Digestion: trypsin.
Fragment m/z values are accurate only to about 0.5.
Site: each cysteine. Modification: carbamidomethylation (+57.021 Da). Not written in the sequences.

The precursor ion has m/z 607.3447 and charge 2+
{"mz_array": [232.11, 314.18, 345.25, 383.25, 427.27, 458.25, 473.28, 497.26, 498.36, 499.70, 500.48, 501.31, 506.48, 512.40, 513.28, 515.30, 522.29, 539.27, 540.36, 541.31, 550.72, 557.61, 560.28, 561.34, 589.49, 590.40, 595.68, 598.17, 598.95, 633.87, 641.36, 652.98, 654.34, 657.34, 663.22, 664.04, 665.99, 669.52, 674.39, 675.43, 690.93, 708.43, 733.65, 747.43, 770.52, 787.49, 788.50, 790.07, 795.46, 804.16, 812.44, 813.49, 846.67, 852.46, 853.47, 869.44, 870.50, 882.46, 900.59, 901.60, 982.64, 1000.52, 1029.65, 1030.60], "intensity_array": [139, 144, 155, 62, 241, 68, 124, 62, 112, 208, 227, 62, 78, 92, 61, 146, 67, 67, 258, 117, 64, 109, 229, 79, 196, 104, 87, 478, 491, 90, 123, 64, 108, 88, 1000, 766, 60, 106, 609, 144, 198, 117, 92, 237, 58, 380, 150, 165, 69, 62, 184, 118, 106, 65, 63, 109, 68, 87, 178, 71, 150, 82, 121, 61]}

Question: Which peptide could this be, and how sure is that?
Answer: IAELLNSQLGR
Confidence: 99%

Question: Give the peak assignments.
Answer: 674.39 y6; 598.17 parent-H2O^2; 787.49 y7; 540.36 b5; 427.27 b4; 560.28 y5; 900.59 y8; 345.25 y3; 788.50 y7 isotope; 982.64 b9; 515.30 y9^2; 314.18 b3; 675.43 y6 isotope; 232.11 y2; 473.28 y4; 1029.65 y9; 541.31 b5 isotope; 869.44 b8; 654.34 b6; 512.40 a5; 657.34 y6-NH3; 561.34 y5 isotope; 901.60 y8 isotope; 870.50 b8 isotope; 522.29 b5-H2O; 852.46 b8-NH3; 1030.60 y9 isotope; 770.52 y7-NH3

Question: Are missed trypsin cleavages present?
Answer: Count: 0.

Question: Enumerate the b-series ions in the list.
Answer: b3, b4, b5, b6, b8 and b9.

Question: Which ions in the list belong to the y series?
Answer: y2, y3, y4, y5, y6, y7, y8 and y9.

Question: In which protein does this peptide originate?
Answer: Glycylpeptide N-tetradecanoyltransferase (CHLRE_06g251100v5, A0A2K3DM01), residues 248 to 258.